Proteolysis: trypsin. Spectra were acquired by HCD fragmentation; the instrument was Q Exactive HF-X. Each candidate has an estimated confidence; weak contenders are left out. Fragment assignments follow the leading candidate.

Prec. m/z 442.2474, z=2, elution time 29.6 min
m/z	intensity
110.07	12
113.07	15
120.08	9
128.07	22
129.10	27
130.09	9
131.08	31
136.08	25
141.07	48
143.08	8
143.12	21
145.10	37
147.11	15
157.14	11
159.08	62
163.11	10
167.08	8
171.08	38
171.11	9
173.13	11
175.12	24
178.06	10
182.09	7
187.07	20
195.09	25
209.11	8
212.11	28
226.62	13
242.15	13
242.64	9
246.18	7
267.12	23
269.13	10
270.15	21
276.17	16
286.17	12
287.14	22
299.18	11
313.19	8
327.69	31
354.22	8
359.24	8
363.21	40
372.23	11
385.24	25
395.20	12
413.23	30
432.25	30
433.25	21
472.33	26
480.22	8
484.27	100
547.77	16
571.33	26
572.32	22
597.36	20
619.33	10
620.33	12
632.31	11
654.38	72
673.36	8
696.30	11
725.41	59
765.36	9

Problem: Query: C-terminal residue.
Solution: R, that is, arginine.

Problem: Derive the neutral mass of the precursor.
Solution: 882.480 Da, where the mass equals 2 times (m/z − 1.00728).

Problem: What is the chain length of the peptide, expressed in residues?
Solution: 9 residues in total.

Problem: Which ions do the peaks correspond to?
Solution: 175.12 y1 +R, 276.17 y2 +T, 413.23 y3 +H, 484.27 y4 +A, 242.64 y4^2+, 597.36 y5 +I, 299.18 y5^2+, 654.38 y6 +G, 327.69 y6^2+, 725.41 y7 +A, 363.21 y7^2+, 159.08 b2 +GT, 287.14 b4 +AG, 141.07 b2-H2O, 212.11 b3-H2O, 269.13 b4-H2O, 131.08 a2, 433.25 precursor-H2O^2+, 143.12 internal-GI-CO, 171.11 internal-GI, 209.11 internal-AH, 242.15 internal-AGI, 313.19 internal-AGIA, 110.07 imm H

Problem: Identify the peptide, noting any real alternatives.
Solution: GTAGIAHTR (very strong)

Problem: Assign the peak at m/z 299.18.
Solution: You are looking at y5^2+ at m/z 299.18, which corresponds to the last 5 residues (IAHTR), charge 2+.

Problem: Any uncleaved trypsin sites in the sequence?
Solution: No missed cleavages.

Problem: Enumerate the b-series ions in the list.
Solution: b2 and b4.

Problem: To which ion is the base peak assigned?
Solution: Ion y4 is the peak at m/z 484.27: the last 4 residues (AHTR), charge 1+.